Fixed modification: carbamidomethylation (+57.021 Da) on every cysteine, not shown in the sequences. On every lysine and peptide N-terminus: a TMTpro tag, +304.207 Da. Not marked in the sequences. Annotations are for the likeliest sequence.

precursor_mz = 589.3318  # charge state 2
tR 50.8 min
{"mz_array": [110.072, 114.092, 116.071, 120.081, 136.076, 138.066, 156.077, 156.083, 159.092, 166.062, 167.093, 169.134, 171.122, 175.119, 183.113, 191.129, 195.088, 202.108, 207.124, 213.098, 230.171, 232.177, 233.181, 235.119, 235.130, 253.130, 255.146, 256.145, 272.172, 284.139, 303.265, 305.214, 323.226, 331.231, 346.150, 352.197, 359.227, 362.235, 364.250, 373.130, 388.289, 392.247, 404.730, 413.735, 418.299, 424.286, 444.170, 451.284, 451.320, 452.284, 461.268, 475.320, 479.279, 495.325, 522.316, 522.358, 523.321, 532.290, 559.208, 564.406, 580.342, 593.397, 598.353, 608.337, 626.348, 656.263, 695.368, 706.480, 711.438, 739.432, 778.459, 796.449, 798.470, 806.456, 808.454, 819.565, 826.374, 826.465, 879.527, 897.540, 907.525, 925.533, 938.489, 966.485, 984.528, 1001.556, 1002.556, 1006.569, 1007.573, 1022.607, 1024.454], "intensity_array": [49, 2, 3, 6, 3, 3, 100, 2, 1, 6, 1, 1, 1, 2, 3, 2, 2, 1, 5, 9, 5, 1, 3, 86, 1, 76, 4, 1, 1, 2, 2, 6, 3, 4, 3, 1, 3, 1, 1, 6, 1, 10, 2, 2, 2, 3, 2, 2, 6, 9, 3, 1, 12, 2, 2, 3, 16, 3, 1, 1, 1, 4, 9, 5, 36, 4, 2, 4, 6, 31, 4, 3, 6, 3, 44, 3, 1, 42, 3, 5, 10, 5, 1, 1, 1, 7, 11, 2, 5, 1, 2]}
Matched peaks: y1 (156.077); y2-H2O (235.119); y2 (253.130); imm(H) (110.072); b5-H2O (808.454); b5 (826.465); b3 (626.348); b4 (739.432); b2 (479.279); b6-H2O (907.525); b1 (392.247); a3 (598.353); imm(F) (120.081); tag ion (305.214); a5 (798.470); a4 (711.438); a6 (897.540); b6 (925.533); b3-H2O (608.337); b2-H2O (461.268); y1-H2O (138.066); a2 (451.284); y3 (352.197); a1 (364.250)
Sequence: SSFLSVPH (confidence 0.99)
PTMs: only the fixed ones; Chemical formula: C48[13C]7H85N11[15N]2O15; Calculated mass: 1176.6464 Da; Precursor mass error: +2.3 ppm; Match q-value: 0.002; From protein: Ras-related protein Rab-43 (RAB43, Q86YS6); Protein positions: 104-111; Protein's organism: Homo sapiens; Precursor neutral mass: 1176.649 Da; Specificity: one end was not made by the enzyme

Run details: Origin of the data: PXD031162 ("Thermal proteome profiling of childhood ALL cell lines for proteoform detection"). The sample was sourced from Homo sapiens. Sample details: material: cells; health: childhood B cell precursor acute lymphoblastic leukemia; extract: soluble protein after heat treatment; fraction: 55. Digestion: trypsin. Acquisition: HCD on Q Exactive HF.